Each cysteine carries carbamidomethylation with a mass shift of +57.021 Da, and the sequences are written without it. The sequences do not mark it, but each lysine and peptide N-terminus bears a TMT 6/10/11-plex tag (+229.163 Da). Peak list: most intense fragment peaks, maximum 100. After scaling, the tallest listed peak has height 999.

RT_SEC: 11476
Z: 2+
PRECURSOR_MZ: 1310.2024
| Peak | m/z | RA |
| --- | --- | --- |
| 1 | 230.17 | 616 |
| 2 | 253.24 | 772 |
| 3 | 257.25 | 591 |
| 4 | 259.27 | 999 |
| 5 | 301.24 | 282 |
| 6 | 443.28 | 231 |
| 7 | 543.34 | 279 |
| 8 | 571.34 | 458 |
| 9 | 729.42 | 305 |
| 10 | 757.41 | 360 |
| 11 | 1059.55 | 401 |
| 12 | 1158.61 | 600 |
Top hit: VNQWTSNVVEQCLNQLTK (probable, 90%)
Precursor error: +0.4 ppm | Share of listed intensity explained: 60% | Bond coverage: 5 of 17 | Protein match: Dynein light chain Tctex-type 1 (MGAL_10B064678, A0A8B6CNS6) | Protein positions: 81-98 | Species: Mytilus galloprovincialis | Precursor neutral mass: 2618.390 Da
Fragment assignments:
- 443.28: b2
- 571.34: b3
- 757.41: b4
- 1059.55: b7
- 1158.61: b8
- 301.24: a1
- 543.34: a3
- 729.42: a4
- 230.17: intact tag

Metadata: Organism(s): Mytilus galloprovincialis. Proteins were proteolysed with trypsin. MS used: LTQ Orbitrap Elite.